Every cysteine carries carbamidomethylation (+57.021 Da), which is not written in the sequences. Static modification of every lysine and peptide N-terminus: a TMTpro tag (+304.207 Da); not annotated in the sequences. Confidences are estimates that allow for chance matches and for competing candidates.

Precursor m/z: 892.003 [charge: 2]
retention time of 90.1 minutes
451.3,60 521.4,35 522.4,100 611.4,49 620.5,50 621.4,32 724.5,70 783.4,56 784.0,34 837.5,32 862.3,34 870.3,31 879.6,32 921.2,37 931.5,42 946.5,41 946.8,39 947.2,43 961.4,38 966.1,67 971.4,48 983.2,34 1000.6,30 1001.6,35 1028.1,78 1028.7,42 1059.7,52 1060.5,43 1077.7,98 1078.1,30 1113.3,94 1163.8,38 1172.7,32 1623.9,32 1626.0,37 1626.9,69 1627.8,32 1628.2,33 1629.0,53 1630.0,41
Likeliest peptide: SEVYYILCK
Posterior probability: 0.99
Modifications: only the fixed ones
Formula: C70[13C]14H133N13[15N]4O22S
Matched intensity: 31%
From protein: Beta-defensin 121 (DEFB121, Q5J600)
Taxon: Macaca mulatta
Residues whose order the peaks leave open: S1-E2
Marked peaks:
mz,ion
724.5,y3
451.3,y1
783.4,b4
1059.7,b6
620.5,b3
611.4,y2
1060.5,b6 isotope
946.5,b5
1163.8,y6
521.4,b2
1172.7,b7
837.5,y4
1000.6,y5

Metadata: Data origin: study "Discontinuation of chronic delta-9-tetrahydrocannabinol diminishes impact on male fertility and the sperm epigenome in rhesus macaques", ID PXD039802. Origin (species): Macaca mulatta. Adult male rhesus macaques consumed daily THC edibles with stepwise dose increases, then stopped THC; each animal served as its own control. Seminal fluid was sampled before THC, at moderate and heavy THC doses, and after discontinuation, and compared by TMT quantitative proteomics. Sample details: run type: fraction series; material: seminal fluid; mixed conditions: pre-THC, moderate THC, heavy THC and post-discontinuation samples plus pooled reference. The protease here was trypsin. Run on Orbitrap Fusion. Fragments were measured at unit resolution, so match them within 0.5 m/z.